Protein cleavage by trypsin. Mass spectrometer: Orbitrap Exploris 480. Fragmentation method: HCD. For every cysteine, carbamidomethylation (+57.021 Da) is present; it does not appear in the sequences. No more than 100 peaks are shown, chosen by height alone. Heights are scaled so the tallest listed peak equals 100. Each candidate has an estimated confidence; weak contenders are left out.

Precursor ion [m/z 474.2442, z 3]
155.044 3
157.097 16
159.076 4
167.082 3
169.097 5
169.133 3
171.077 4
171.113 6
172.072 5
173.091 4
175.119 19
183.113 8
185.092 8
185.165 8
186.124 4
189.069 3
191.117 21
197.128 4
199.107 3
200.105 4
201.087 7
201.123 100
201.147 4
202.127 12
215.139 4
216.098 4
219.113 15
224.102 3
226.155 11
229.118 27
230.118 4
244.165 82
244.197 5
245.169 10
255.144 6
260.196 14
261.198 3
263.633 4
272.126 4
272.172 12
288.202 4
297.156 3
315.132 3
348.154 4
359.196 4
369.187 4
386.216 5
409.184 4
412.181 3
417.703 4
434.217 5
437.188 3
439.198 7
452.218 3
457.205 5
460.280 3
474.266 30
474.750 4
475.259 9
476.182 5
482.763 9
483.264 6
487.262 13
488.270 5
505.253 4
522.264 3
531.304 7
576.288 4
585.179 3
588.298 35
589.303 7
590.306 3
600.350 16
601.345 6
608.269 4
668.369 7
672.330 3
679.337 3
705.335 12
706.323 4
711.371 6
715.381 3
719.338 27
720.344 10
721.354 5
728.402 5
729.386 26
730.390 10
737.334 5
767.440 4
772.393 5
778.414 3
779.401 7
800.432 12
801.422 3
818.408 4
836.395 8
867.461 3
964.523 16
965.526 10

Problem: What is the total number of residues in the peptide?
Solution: Length: 14 residues.

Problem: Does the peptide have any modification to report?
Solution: The answer is no.

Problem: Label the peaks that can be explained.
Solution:
mz,ion
157.097,a2+
167.082,b2-H2O+
185.092,b2+
224.102,b3-H2O+
260.196,y2+
261.198,y2+ M+1
437.188,b9-NH3++
439.198,b5-H2O+
457.205,b5+
460.280,y4+
482.763,y9++
483.264,y9++ M+1
531.304,y5+
608.269,b7-NH3+
668.369,y6+
778.414,y7-H2O+
779.401,y7-NH3+
867.461,y8+
964.523,y9+
965.526,y9+ M+1

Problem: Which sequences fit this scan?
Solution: PSGNTPAQHAAEIK [99%]